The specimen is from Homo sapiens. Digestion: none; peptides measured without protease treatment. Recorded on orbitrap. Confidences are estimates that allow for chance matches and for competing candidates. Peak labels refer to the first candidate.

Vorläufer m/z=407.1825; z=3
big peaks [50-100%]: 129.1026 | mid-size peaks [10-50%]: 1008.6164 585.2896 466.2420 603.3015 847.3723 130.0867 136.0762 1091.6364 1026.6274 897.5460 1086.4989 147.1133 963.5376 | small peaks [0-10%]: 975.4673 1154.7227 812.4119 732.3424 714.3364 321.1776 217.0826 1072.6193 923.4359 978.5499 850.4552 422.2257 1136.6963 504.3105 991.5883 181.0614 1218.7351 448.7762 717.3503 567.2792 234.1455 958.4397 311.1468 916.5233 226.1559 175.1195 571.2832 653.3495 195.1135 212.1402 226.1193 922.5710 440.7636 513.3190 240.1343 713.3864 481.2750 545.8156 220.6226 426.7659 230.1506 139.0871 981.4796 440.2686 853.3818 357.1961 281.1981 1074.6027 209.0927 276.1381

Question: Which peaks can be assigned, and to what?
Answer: [(466.24, "y4"), (603.30, "y5"), (732.34, "y6"), (847.37, "y7"), (975.47, "y8"), (714.34, "y6-H2O"), (958.44, "y8-NH3"), (1086.50, "y9-H2O"), (217.08, "a2"), (422.23, "internal HGRA"), (136.08, "Imm-Y")]

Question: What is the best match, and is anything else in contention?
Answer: DEKDEHGRAY
Confidence in the match: confident, 99%

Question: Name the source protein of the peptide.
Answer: Heterogeneous nuclear ribonucleoprotein U-like protein 2 (HNRNPUL2, Q1KMD3), residues 205 to 214.

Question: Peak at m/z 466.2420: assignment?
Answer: m/z 466.2420 represents y4, namely the last 4 residues (GRAY), charge 1+.

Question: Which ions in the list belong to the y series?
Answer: y4, y5, y6, y7 and y8.